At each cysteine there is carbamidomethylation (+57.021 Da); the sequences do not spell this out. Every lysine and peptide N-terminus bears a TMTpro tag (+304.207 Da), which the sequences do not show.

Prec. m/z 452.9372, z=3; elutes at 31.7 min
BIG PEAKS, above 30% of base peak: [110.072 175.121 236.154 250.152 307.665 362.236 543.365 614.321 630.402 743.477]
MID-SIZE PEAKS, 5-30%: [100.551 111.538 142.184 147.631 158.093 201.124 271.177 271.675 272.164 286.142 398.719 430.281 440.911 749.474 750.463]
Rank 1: GHDISLAALR
Estimated probability: 99%
Lower-ranked matches: none
Calculated monoisotopic mass: 1355.7846 Da
Precursor mass error: +3.8 ppm
Bonds covered: 7 of 9
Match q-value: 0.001
Protein's organism: Mus musculus
Order not fixed by the main ion series: A7-L9
Matched peaks:
110.072	Imm-H
158.093	y1-NH3
175.121	y1
201.124	int(IS)
250.152	b2++
271.177	y2-NH3
307.665	b3++
362.236	b1
398.719	b5-H2O++
430.281	y4
543.365	y5
614.321	b3
630.402	y6
743.477	y7

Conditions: Source organism: Mus musculus. Recorded for this sample: material: medial prefrontal cortex. Enzyme: trypsin. These spectra were measured on Orbitrap Fusion Lumos.